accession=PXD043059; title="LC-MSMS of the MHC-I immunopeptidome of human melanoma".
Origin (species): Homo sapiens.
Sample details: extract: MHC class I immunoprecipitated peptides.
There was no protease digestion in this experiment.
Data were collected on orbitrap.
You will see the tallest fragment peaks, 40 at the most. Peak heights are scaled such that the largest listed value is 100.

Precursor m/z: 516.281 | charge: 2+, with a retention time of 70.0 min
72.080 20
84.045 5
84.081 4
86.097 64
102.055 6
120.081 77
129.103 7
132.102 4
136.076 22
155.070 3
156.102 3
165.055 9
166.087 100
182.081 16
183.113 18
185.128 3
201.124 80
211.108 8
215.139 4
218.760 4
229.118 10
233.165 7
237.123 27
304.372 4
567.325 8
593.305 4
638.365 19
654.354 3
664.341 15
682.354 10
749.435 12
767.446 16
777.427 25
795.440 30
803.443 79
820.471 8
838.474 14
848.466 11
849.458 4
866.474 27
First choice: EVPREALAF
Probability: 98%
Formula: C47H74N12O14; Theoretical neutral mass: 1030.5447 Da; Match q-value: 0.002; From protein: Pescadillo homolog (PES1, O00541); Order not fixed by the main ion series: E1-V2, P3-A6
Matched peaks:
ion	m/z
y1	166.087
a2	201.124
y7	803.443
Imm-F	120.081
Imm-L/I	86.097
b7	795.440
y2	237.123
b8	866.474
b7-H2O	777.427
Imm-V	72.080
PREALA internal	638.365
a7	767.446
b6-H2O	664.341
a8	838.474
b8-H2O	848.466
b6	682.354
b2	229.118
PREAL internal	567.325
b2-H2O	211.108
a1	102.055
Imm-E-H2O	84.045
b5-H2O	593.305
AL internal	185.128
a6	654.354